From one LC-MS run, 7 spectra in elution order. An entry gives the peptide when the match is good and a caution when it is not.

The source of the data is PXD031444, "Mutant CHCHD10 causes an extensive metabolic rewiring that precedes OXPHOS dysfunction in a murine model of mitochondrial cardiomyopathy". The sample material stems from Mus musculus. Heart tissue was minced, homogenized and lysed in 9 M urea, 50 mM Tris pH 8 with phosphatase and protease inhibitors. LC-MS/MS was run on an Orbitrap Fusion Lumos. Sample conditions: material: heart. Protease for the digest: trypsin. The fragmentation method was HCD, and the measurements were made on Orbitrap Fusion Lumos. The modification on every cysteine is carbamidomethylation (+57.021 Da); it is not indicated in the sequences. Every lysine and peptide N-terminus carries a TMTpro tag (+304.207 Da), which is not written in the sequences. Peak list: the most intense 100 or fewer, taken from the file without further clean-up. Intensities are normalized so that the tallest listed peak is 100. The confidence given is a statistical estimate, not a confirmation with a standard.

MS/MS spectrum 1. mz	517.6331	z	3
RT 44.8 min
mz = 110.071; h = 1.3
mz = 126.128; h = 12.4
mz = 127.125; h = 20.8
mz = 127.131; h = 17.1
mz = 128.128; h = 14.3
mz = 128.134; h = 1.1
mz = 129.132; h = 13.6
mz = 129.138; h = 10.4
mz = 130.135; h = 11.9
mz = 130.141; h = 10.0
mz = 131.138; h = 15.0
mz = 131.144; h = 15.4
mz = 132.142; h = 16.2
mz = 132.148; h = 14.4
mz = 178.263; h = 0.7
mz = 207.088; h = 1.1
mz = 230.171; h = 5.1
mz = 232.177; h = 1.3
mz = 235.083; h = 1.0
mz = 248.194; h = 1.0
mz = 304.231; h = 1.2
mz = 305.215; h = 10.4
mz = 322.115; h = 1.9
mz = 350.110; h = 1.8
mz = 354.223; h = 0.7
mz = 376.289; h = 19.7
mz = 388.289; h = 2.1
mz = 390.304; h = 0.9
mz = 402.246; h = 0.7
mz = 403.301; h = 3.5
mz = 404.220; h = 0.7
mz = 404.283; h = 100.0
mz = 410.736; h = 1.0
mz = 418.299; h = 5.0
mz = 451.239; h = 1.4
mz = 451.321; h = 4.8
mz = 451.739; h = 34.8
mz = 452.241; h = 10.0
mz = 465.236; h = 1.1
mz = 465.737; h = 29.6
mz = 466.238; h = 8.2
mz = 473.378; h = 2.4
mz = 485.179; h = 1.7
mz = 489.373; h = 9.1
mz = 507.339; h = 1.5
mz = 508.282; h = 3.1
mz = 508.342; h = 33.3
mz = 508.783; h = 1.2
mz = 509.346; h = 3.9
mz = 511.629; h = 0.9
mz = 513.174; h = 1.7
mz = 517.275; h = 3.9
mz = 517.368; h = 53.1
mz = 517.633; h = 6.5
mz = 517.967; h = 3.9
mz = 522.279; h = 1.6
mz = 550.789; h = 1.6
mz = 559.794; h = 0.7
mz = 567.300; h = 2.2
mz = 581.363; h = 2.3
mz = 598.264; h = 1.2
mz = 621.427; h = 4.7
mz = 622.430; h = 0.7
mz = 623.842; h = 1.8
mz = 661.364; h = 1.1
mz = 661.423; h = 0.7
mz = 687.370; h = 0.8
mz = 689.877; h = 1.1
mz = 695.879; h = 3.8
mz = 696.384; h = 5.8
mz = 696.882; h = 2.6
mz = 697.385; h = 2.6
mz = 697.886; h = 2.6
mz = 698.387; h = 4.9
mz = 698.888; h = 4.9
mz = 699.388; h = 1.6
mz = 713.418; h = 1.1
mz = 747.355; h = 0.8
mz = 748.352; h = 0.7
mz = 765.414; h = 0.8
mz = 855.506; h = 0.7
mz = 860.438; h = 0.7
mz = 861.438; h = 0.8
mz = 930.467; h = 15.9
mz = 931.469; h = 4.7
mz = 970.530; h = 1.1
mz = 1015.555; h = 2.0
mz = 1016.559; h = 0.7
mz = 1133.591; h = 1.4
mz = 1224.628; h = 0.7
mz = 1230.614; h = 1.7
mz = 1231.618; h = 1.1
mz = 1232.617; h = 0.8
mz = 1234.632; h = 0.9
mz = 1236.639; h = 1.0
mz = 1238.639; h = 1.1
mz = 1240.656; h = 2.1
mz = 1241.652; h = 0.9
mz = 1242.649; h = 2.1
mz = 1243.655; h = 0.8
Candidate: LYDN(-nh3)HLGK (prob. 75%)
Peak labels:
y(2)	508.34
b(5)^2+	465.74
tag reporter	127.13
tag reporter	127.13
tag reporter	132.14
b(5)	930.47
tag reporter	131.14
tag reporter	131.14
tag reporter	132.15
tag reporter	128.13
tag reporter	129.13
tag reporter	126.13
tag reporter	130.14
tag reporter	129.14
intact tag	305.22
tag reporter	130.14
b(5)^2+ M+1	466.24
precursor^3+	517.63
b(3)	696.38
b(1)	418.30
y(1)	451.32
b(5) M+1	931.47
y(3)	621.43
y(2) M+1	509.35
precursor^3+ M+1	517.97
b(3) M+1	697.39
b(2)	581.36
y(7)^2+	567.30
int. DN(-nh3)H	350.11
int. YDN(-nh3)H	513.17
b(7)^2+	550.79
b(6)^2+	522.28
y(7)	1133.59
imm H	110.07
tag reporter	128.13
y(6)	970.53
a(1)	390.30
precursor-18^3+	511.63
y(3) M+1	622.43
y(5)	855.51

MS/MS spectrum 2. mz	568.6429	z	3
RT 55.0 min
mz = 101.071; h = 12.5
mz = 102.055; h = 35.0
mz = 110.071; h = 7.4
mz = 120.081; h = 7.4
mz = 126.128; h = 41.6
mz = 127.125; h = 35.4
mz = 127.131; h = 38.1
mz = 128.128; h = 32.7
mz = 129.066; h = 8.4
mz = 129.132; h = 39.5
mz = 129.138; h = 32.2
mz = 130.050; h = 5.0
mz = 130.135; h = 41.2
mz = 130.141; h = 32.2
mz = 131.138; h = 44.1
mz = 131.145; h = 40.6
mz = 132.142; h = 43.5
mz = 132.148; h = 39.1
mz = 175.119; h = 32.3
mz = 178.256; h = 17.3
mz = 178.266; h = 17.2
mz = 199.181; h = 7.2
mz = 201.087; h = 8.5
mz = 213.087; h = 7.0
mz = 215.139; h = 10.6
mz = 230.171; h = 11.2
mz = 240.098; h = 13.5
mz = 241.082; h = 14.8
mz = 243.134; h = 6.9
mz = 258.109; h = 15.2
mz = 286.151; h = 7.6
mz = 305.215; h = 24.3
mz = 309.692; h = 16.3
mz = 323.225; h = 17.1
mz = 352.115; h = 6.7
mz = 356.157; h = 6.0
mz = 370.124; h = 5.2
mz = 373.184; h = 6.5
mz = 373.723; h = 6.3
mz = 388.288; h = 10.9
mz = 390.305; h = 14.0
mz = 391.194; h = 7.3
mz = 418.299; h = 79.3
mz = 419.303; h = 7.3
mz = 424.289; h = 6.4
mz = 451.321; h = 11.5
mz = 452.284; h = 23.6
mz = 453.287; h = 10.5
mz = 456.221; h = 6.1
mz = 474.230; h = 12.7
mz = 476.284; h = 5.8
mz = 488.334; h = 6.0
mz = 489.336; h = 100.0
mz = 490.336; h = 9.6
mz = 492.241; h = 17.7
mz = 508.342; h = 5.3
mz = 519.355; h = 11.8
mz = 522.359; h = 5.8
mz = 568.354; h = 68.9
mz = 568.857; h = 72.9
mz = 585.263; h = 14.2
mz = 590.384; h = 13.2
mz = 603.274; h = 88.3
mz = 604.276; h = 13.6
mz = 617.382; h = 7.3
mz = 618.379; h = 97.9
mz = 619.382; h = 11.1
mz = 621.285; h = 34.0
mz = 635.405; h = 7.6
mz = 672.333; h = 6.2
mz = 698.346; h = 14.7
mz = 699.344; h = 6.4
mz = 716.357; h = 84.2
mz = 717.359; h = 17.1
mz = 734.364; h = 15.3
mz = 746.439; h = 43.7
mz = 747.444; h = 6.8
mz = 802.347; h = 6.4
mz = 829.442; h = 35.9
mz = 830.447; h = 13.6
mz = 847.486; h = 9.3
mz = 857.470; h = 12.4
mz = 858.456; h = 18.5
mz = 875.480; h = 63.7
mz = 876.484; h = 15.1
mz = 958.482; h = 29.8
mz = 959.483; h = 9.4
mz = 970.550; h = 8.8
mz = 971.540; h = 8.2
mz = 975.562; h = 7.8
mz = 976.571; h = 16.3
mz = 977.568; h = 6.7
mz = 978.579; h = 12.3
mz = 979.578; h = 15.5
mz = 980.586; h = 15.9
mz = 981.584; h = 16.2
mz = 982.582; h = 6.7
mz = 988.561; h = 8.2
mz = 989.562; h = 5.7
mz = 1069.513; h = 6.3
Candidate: LAEQELIETSE(-h2o)R (prob. 65%) or LAEQELIETS(-h2o)ER (prob. 15%) or LAEQELIET(-h2o)SER (prob. 10%)
Same sequence; the site is what is uncertain.
Peak labels (best match):
b(2)	489.34
b(3)	618.38
y(5)	603.27
y(6)	716.36
b(1)	418.30
b(5)	875.48
tag reporter	131.14
b(4)	746.44
tag reporter	132.14
tag reporter	126.13
tag reporter	130.14
tag reporter	131.15
tag reporter	129.13
tag reporter	132.15
tag reporter	127.13
y(7)	829.44
tag reporter	127.13
imm E	102.06
tag reporter	128.13
y(1)	175.12
tag reporter	129.14
tag reporter	130.14
y(8)	958.48
intact tag	305.22
b(5)-17	858.46
y(6) M+1	717.36
int. EQ	258.11
b(5) M+1	876.48
y(6)-18	698.35
y(5)-18	585.26
a(1)	390.31
y(7) M+1	830.45
y(5) M+1	604.28
int. EQ-18	240.10
a(3)	590.38
y(4)	474.23
imm Q	101.07
b(5)-18	857.47
b(3) M+1	619.38
int. EL-28	215.14
b(2) M+1	490.34
y(8) M+1	959.48
a(5)	847.49
b(6)-18	970.55
int. AE	201.09
b(6)	988.56
b(6)-17	971.54
y(2)	286.15
b(1) M+1	419.30
int. EL	243.13
b(4) M+1	747.44
y(3)	373.18
y(6)-18 M+1	699.34
y(9)-17	1069.51
y(4)-18	456.22
y(3)-17	356.16
b(6) M+1	989.56

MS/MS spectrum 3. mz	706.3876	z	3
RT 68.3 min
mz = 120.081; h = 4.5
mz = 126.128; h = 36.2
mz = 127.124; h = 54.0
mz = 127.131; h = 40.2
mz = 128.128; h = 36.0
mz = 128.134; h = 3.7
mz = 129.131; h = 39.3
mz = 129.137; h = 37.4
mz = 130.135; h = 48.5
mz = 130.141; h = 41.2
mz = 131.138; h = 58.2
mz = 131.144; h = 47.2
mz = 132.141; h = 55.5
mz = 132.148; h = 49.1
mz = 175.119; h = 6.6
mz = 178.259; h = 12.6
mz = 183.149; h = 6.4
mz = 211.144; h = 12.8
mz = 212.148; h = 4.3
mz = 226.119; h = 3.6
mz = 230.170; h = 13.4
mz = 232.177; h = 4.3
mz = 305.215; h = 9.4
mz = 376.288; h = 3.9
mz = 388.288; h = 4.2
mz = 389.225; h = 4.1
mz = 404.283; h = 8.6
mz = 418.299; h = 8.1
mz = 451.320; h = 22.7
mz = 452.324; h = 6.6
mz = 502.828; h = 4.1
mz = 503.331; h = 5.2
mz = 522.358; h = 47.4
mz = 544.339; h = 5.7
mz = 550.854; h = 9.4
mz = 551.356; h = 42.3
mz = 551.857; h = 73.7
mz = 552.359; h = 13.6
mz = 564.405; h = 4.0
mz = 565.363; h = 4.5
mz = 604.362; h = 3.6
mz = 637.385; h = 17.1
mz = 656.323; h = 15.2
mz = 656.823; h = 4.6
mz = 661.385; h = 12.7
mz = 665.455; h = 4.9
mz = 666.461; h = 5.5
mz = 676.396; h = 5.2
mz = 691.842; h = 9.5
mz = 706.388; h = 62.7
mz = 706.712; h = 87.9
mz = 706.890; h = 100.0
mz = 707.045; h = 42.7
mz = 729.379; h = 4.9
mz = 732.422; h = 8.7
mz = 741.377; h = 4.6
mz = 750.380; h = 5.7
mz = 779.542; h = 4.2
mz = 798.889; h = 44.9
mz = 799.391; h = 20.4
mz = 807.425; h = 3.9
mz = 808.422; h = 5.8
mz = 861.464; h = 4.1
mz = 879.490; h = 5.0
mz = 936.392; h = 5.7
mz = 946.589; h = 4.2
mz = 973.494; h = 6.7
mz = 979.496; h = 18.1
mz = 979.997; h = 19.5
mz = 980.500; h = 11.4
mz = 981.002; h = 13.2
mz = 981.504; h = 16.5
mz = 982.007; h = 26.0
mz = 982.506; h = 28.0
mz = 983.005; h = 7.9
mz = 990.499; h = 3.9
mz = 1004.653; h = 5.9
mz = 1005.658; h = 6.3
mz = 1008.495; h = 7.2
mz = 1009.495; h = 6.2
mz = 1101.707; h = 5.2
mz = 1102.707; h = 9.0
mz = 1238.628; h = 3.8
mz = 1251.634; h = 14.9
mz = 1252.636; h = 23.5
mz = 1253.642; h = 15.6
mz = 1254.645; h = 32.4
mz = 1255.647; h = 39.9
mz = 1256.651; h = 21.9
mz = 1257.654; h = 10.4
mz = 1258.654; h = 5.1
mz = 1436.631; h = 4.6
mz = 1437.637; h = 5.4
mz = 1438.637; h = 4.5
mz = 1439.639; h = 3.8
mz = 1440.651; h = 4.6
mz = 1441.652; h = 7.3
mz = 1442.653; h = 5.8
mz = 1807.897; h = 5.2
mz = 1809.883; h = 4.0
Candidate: no confident match

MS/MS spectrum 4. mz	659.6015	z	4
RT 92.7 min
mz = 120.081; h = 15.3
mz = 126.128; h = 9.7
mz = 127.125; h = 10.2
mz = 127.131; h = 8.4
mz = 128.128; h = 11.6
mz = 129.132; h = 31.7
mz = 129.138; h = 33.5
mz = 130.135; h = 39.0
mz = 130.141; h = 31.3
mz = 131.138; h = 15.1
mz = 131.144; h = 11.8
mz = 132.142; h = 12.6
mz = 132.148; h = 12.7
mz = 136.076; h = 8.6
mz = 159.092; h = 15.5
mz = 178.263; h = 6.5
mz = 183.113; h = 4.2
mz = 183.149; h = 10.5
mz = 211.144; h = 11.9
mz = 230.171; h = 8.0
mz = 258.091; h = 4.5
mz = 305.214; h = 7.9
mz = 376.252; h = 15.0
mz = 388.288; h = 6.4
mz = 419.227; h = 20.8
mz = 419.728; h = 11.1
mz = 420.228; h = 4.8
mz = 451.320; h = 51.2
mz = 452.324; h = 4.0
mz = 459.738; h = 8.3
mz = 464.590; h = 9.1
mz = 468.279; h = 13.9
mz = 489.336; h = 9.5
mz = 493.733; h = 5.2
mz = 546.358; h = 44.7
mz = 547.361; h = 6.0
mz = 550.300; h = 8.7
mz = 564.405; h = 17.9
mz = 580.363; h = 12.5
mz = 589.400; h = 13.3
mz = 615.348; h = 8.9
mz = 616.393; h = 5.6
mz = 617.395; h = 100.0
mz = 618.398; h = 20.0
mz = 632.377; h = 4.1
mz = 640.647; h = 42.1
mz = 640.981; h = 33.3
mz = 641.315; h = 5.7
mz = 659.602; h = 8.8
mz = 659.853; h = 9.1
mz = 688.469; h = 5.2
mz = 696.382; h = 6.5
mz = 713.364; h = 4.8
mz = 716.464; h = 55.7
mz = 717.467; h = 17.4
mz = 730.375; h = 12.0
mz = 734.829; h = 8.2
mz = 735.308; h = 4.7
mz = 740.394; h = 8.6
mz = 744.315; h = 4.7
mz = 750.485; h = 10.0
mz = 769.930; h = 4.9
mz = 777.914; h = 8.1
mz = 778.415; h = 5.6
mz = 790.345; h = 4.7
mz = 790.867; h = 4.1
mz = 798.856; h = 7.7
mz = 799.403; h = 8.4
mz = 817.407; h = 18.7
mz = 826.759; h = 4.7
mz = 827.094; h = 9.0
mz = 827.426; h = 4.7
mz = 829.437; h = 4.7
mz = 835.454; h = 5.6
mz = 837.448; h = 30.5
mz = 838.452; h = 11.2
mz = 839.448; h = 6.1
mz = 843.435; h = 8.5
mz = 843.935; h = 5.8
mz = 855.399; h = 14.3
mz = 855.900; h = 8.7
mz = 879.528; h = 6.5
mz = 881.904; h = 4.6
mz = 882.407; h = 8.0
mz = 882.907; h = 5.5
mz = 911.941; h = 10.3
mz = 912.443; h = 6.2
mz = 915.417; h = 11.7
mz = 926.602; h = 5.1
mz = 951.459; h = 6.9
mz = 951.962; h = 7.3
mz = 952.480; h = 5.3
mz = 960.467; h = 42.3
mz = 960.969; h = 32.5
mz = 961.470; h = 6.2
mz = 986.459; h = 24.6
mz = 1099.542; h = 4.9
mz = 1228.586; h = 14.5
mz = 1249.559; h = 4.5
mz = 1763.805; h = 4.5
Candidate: AIGAVPLIQGEYMIPCEK with a calcium ion in place of two protons (+37.947 Da); the site is not settled (prob. 90%)
Peak labels:
b(4)	617.40
b(5)	716.46
y(1)	451.32
b(3)	546.36
y(13)^2+	960.47
tag reporter	130.14
tag reporter	129.14
y(13)^2+ M+1	960.97
tag reporter	129.13
tag reporter	130.14
y(4)	837.45
y(4)^2+	419.23
b(4) M+1	618.40
b(5) M+1	717.47
tag reporter	131.14
b(1)	376.25
y(11)^2+	855.40
a(4)	589.40
tag reporter	132.15
tag reporter	132.14
y(2)	580.36
int. PL	211.14
tag reporter	131.14
tag reporter	128.13
y(4) M+1	838.45
y(4)^2+ M+1	419.73
int. PL-28	183.15
y(12)^2+	911.94
tag reporter	127.13
tag reporter	126.13
b(2)	489.34
precursor^4+ M+1	659.85
precursor^4+	659.60
y(11)^2+ M+1	855.90
y(3)	740.39
imm Y	136.08
tag reporter	127.13
y(9)^2+	734.83
intact tag	305.21
y(10)^2+	798.86
y(13)-18^2+ M+1	951.96
y(13)-18^2+	951.46
y(12)^2+ M+1	912.44
y(13)^2+ M+2	961.47
y(4) M+2	839.45
b(3) M+1	547.36
a(5)	688.47
b(7)	926.60
y(4)^2+ M+2	420.23
y(10)-17^2+	790.35
int. PC	258.09
y(1) M+1	452.32

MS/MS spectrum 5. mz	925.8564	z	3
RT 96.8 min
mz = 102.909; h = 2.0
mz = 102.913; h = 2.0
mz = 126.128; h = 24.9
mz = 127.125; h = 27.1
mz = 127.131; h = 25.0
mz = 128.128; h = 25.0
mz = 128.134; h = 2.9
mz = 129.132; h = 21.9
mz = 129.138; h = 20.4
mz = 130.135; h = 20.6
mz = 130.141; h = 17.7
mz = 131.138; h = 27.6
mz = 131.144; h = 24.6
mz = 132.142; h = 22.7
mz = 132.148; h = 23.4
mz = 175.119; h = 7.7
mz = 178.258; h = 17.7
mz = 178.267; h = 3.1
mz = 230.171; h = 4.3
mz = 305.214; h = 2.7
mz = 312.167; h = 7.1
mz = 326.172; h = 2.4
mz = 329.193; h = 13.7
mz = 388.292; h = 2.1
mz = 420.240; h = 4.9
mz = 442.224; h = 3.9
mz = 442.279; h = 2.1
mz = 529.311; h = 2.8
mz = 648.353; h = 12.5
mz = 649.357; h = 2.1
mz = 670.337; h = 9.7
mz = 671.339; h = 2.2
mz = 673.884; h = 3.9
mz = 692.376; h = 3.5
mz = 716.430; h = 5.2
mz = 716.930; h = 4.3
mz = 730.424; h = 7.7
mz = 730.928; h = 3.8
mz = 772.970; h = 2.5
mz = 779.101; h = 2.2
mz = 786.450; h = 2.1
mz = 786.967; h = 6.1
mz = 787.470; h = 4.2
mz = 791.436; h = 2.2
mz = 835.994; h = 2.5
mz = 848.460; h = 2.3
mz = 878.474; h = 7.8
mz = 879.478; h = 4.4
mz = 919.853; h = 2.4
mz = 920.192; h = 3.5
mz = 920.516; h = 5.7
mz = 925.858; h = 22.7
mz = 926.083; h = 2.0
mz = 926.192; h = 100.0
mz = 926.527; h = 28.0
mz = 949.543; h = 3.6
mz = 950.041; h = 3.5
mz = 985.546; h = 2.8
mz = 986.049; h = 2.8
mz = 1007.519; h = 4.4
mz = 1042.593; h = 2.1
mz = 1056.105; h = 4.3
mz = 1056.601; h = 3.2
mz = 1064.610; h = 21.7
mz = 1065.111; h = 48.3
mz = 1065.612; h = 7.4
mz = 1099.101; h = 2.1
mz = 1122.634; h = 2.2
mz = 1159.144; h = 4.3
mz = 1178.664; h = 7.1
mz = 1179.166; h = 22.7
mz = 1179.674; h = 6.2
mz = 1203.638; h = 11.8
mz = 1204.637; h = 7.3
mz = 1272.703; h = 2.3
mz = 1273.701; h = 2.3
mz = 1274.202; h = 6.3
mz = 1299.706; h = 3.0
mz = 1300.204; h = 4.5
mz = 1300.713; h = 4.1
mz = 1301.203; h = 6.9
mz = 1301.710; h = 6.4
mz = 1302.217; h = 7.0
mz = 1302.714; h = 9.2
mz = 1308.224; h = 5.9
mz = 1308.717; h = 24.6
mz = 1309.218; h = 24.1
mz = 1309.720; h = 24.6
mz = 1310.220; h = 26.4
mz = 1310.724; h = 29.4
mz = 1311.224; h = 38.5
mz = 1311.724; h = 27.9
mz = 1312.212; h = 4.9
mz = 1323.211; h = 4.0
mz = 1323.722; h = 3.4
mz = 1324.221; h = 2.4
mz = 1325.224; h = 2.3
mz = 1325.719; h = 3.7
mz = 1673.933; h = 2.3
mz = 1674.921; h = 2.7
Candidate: none found

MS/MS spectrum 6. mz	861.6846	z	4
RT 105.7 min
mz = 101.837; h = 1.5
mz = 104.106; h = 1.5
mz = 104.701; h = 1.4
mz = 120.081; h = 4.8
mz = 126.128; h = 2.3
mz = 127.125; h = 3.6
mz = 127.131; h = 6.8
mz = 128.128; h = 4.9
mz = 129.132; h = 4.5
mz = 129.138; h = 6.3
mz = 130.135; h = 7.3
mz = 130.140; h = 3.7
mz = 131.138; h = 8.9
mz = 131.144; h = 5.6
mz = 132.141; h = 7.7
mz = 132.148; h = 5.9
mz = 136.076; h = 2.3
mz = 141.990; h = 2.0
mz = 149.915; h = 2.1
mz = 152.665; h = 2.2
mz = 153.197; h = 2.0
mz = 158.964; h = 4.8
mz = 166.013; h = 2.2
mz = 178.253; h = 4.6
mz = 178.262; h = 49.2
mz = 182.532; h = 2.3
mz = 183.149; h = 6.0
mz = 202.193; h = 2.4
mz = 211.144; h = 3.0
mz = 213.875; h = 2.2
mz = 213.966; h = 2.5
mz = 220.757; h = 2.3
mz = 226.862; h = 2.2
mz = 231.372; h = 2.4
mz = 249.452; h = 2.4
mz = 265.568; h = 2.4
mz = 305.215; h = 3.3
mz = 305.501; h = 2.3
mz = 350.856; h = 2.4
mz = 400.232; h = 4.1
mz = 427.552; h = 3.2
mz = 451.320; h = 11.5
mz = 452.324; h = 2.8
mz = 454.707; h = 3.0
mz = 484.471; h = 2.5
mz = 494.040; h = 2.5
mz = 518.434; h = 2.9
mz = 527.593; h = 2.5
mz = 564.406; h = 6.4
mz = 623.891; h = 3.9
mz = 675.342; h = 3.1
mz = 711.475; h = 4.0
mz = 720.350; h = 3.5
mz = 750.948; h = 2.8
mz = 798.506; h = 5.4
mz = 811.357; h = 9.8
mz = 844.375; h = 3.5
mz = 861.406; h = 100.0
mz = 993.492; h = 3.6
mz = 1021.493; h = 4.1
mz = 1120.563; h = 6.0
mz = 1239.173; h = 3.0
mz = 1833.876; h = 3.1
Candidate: DGSSCPIVMCGDFNSVPGSPLYSFIK picked at isotope +1 (prob. 90%)
Bonds covered: 7 of 25; Source protein: Protein angel homolog 2 (Angel2, Q8K1C0); Species: Mus musculus
Peak labels:
y(1)	451.32
b(5)	811.36
tag reporter	131.14
tag reporter	132.14
tag reporter	130.14
tag reporter	127.13
y(2)	564.41
tag reporter	129.14
b(8)	1120.56
tag reporter	132.15
tag reporter	131.14
y(4)	798.51
tag reporter	128.13
imm F	120.08
tag reporter	129.13
b(7)	1021.49
y(3)	711.48
tag reporter	130.14
tag reporter	127.13
intact tag	305.22
y(1) M+1	452.32
tag reporter	126.13
imm Y	136.08

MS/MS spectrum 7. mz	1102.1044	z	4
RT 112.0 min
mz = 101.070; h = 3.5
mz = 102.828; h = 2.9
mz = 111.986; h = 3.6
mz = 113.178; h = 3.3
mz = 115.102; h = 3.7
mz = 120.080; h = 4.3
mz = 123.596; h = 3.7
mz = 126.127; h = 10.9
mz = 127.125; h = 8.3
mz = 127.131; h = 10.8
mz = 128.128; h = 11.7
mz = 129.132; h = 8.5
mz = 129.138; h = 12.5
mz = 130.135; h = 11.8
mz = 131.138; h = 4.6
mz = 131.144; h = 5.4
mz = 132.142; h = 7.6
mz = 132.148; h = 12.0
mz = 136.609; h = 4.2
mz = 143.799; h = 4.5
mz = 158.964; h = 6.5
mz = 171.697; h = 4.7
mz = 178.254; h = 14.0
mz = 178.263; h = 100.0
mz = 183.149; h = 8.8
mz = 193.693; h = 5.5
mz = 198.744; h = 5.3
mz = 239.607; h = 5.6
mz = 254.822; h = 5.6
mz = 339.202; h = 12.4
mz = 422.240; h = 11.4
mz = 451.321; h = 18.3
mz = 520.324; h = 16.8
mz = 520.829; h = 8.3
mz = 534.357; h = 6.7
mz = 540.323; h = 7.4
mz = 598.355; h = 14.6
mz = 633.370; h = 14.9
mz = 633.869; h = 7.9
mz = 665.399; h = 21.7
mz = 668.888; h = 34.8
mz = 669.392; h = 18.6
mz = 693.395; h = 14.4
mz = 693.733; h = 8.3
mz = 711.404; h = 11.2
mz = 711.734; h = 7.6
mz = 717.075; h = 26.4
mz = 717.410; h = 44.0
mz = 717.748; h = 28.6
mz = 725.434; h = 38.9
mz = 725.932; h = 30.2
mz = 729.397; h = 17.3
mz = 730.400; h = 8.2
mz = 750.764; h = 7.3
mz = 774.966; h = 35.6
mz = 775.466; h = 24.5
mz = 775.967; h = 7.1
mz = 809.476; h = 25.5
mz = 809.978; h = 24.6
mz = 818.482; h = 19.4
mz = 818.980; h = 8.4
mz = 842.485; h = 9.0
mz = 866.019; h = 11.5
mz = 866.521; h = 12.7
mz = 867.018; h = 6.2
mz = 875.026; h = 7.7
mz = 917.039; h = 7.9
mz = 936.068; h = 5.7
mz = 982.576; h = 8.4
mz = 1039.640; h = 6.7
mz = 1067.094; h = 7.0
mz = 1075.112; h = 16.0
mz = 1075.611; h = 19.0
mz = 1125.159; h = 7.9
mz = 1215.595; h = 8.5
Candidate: KSSQPEALVSLTNNAVAFAPLQTLTDEEIMM(ox)K (prob. 85%)
Bonds covered: 14 of 31; Source protein: Short/branched chain specific acyl-CoA dehydrogenase, mitochondrial (Acadsb, Q9DBL1); Species: Mus musculus
Peak labels:
b(8)^2+	725.43
b(9)^2+	774.97
b(7)^2+	668.89
b(8)^2+ M+1	725.93
b(10)-18^2+	809.48
b(10)-18^2+ M+1	809.98
b(9)^2+ M+1	775.47
y(3)-64	665.40
b(10)^2+	818.48
b(15)^2+ M+1	1075.61
b(7)^2+ M+1	669.39
y(1)	451.32
y(3)	729.40
b(4)^2+	520.32
b(15)^2+	1075.11
b(6)^2+	633.37
y(2)	598.36
b(11)-18^2+ M+1	866.52
tag reporter	129.14
int. PLQ	339.20
tag reporter	132.15
tag reporter	130.14
tag reporter	128.13
b(11)-18^2+	866.02
tag reporter	126.13
tag reporter	127.13
y(4)	842.49
y(7)	1215.60
tag reporter	129.13
b(13)^2+	982.58
b(10)^2+ M+1	818.98
b(4)^2+ M+1	520.83
tag reporter	127.13
y(3) M+1	730.40
b(12)-17^2+	917.04
b(6)^2+ M+1	633.87
b(11)^2+	875.03
tag reporter	132.14
b(9)^2+ M+2	775.97
y(2)-64	534.36
b(4)	1039.64
b(11)-18^2+ M+2	867.02
tag reporter	131.14
tag reporter	131.14
imm F	120.08
imm Q	101.07